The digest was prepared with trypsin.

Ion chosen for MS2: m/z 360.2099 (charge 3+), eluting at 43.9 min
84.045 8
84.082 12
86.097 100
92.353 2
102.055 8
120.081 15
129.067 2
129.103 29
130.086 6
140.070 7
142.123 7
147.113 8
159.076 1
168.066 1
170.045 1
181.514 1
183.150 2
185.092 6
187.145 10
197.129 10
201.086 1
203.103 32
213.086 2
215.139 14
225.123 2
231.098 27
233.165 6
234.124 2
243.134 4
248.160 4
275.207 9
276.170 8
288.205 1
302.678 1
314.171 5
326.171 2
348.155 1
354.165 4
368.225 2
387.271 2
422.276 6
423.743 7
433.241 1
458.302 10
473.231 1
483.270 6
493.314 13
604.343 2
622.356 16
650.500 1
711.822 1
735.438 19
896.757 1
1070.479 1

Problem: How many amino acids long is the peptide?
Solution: It has 9 residues.

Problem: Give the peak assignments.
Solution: immonium E-H2O at 84.05 | immonium K-NH3 at 84.08 | immonium L/I at 86.10 | immonium E at 102.06 | immonium F at 120.08 | y1-H2O at 129.10 | y1-NH3 at 130.09 | y1 at 147.11 | a2 at 187.15 | b2-H2O at 197.13 | internal-EA at 201.09 | internal-TE-CO at 203.10 | internal-TE-H2O at 213.09 | b2 at 215.14 | internal-EI-H2O at 225.12 | internal-TE at 231.10 | internal-EI at 243.13 | y2 at 275.21 | internal-FK at 276.17 | y5-H2O 2+ at 302.68 | internal-IEA at 314.17 | b3-H2O at 326.17 | internal-EAF at 348.16 | y6 2+ at 368.23 | y3 at 422.28 | y7-H2O 2+ at 423.74 | y8 2+ at 483.27 | y4 at 493.31 | y5-H2O at 604.34 | y5 at 622.36 | y6 at 735.44

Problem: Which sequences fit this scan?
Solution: ITEIEAFKK
Conf.: very high, 99%

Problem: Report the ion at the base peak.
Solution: Peak at m/z 86.097, assigned immonium L/I: the immonium ion of leucine or isoleucine.